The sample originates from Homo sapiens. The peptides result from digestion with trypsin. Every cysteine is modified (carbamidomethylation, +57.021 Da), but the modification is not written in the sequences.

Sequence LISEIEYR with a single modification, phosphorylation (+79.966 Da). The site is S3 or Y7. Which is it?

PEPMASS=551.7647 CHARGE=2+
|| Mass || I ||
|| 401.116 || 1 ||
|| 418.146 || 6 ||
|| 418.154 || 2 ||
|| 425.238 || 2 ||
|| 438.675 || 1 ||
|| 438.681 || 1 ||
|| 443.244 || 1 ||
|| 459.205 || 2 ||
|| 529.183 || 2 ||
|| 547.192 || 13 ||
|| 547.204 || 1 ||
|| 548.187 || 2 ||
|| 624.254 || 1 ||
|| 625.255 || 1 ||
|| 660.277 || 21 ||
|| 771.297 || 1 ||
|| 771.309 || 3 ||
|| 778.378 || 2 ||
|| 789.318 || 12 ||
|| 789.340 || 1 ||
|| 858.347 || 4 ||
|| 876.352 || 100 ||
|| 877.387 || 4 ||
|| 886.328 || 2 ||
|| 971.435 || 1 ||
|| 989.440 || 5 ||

Y7 fits y3+ at 547.192, y4+ at 660.277 and y5+ at 789.318; the alternative, S3, fails to. Answer: Y7 (LISEIEY[Phospho]R).

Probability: 99%
Annotated peaks: y2+ (418.146) | b4-H2O+ (425.238) | y6++ (438.681) | b4+ (443.244) | y3-H2O+ (529.183) | y3+ (547.192) | y4+ (660.277) | y5-H2O+ (771.309) | y5+ (789.318) | y6-H2O+ (858.347) | y6+ (876.352) | y7-H2O+ (971.435) | y7+ (989.440)